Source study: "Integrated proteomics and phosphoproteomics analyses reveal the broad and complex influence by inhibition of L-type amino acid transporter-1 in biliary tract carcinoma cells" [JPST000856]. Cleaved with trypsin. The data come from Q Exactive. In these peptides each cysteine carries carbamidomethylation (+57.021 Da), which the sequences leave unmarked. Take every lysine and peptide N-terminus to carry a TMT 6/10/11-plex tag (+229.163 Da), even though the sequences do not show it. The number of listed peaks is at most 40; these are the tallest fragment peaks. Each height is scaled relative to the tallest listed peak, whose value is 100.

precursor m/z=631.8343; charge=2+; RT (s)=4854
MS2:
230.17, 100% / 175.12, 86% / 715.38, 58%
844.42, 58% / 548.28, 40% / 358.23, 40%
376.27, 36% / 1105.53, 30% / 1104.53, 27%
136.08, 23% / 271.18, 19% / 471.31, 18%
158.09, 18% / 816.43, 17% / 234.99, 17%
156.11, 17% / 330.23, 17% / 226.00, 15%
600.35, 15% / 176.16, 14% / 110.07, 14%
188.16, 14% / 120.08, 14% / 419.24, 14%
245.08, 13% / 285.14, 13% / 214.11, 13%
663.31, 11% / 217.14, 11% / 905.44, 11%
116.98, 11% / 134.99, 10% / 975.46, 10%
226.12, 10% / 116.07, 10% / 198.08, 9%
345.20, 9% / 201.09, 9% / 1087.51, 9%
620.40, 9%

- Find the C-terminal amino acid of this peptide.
  The residue is arginine (R).

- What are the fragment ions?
  m/z 175.12: y1
m/z 419.24: y3
m/z 548.28: y4
m/z 663.31: y5
m/z 905.44: y7
m/z 358.23: b1
m/z 471.31: b2
m/z 600.35: b3
m/z 715.38: b4
m/z 844.42: b5
m/z 975.46: b6
m/z 158.09: y1-NH3
m/z 271.18: y2-NH3
m/z 330.23: a1
m/z 816.43: a5
m/z 245.08: Q[Deamidated]D internal
m/z 230.17: tag ion

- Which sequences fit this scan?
  QLQ[Deamidated]DEMLR
Estimated confidence: 0.99

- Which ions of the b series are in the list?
  b1, b2, b3, b4, b5 and b6.

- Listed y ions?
  y1, y3, y4, y5 and y7.

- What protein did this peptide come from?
  Prelamin-A/C (LMNA, P02545), residues 182 to 189.

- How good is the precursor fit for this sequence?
  The error is +0.1 ppm relative to the theoretical m/z of 631.8342.